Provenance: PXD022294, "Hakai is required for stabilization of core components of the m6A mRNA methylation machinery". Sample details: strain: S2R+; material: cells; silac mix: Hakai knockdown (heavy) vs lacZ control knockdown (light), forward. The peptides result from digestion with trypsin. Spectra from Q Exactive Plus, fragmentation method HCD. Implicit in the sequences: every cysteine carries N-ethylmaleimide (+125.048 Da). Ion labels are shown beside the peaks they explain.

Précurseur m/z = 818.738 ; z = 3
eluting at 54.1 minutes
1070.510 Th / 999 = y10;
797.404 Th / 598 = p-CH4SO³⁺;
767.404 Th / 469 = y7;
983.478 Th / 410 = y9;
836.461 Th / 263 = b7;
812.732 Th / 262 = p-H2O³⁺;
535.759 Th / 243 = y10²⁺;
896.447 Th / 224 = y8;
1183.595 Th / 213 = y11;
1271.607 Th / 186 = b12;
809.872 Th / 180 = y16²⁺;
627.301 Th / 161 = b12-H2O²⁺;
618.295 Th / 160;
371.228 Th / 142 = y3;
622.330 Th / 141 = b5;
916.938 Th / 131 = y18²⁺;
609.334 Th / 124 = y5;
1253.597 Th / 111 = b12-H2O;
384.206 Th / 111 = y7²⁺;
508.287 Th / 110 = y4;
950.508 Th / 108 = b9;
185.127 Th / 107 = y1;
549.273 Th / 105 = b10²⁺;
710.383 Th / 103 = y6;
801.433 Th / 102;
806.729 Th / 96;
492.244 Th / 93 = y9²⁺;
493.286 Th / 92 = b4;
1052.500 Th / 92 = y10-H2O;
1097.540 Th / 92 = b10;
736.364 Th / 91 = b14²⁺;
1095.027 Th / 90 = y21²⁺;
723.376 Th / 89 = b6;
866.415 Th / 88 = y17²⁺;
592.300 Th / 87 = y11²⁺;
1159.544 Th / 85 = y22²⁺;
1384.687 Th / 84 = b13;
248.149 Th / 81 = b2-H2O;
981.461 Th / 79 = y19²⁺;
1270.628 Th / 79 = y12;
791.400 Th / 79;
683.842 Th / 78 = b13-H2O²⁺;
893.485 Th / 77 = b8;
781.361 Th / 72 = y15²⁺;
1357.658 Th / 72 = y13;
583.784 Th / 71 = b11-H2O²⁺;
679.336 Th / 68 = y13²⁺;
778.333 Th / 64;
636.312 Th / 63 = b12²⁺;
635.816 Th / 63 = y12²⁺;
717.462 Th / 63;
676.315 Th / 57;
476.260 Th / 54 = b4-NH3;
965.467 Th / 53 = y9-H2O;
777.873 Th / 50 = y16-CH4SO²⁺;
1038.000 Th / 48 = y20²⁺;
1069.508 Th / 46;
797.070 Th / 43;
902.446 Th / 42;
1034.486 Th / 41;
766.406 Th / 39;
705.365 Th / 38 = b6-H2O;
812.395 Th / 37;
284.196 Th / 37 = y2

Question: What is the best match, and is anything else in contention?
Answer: K[+8.0142]ENLETLGGM[+15.9949]SSISSEGTTHSVR[+10.0083]
Posterior probability: 99%

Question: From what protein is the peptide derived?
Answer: SD23213p (Fim-RD, D0IQI3), residues 103 to 125; it is shared, with other genes numbering 2.

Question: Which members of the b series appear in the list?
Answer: b4, b5, b6, b7, b8, b9, b10, b12, b13 and b14.